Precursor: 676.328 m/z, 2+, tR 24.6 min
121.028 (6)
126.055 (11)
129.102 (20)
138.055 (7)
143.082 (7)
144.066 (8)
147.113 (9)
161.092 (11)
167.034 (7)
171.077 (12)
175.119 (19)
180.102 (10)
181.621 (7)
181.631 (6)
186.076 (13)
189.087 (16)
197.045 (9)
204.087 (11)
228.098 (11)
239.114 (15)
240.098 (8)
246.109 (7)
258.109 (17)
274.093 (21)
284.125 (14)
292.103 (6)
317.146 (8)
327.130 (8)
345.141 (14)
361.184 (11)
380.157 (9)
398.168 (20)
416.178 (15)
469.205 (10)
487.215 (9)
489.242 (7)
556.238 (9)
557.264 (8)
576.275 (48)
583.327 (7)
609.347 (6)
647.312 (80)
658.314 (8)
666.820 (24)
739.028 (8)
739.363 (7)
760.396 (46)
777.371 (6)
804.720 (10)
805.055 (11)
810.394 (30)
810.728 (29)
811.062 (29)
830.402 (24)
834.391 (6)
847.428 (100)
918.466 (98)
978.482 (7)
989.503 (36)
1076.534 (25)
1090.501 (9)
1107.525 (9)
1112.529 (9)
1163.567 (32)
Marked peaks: {"y1 +R": 175.12, "y3 +GE": 361.18, "y4 +Q": 489.24, "y5 +S": 576.28, "y6 +A": 647.31, "y7 +L": 760.40, "y8 +S": 847.43, "y9 +A": 918.47, "y10 +A": 989.50, "y11 +S": 1076.53, "y12 +S": 1163.57, "b2 +ST": 189.09, "y8-NH3": 830.40, "b2-H2O": 171.08, "b3-H2O": 258.11, "b4-H2O": 345.14, "b5-H2O": 416.18, "b6-H2O": 487.22, "a2": 161.09, "internal AA": 143.08, "internal SSA-H2O": 228.10, "internal SSA": 246.11, "internal SSAA": 317.15}
Putative IDs: {"STSSAASLASQGER": 0.99}
Modifications: none
Chemical formula: C52H90N18O24
Calculated monoisotopic mass: 1350.6375 Da
Share of listed intensity explained: 58%
Bond coverage: 11 of 13
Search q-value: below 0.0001
Observed mass: 1350.641 Da

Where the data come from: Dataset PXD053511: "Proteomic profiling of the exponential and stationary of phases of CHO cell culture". The sample originates from Cricetulus griseus. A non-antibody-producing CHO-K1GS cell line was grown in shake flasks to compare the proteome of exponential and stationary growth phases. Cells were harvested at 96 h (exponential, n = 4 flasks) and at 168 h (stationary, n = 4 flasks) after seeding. Sample details: strain: CHO-K1GS (non-antibody producing); material: cell pellet; medium: CD FortiCHO with 4 mM L-glutamine; treatment: cycloheximide before harvest; dose: 100 µg/ml for 5 min; time: 96 h (exponential phase). For digestion, trypsin was used. Fragmentation was carried out by HCD, with Orbitrap Eclipse as the instrument.